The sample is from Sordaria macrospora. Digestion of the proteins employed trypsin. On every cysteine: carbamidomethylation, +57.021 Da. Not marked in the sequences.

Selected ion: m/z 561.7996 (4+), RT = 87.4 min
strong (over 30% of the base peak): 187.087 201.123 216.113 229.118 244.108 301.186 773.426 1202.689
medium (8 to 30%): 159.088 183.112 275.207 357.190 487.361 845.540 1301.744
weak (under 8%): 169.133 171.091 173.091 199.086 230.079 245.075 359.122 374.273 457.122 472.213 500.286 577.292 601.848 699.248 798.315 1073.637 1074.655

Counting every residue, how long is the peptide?
19 residues.

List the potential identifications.
1. GWLDLDNEVEDITKELVKK - 99%

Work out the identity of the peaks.
  159.088 W immonium
  201.123 int(LD-CO)
  216.113 a2
  229.118 int(LD)
  244.108 b2
  245.075 int(ED)
  275.207 y2
  357.190 b3
  374.273 y3
  472.213 b4
  487.361 y4
  601.848 y10 2+
  845.540 y7
  1073.637 y9
  1202.689 y10
  1301.744 y11

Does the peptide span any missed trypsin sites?
Yes, 2: after K14 and K18.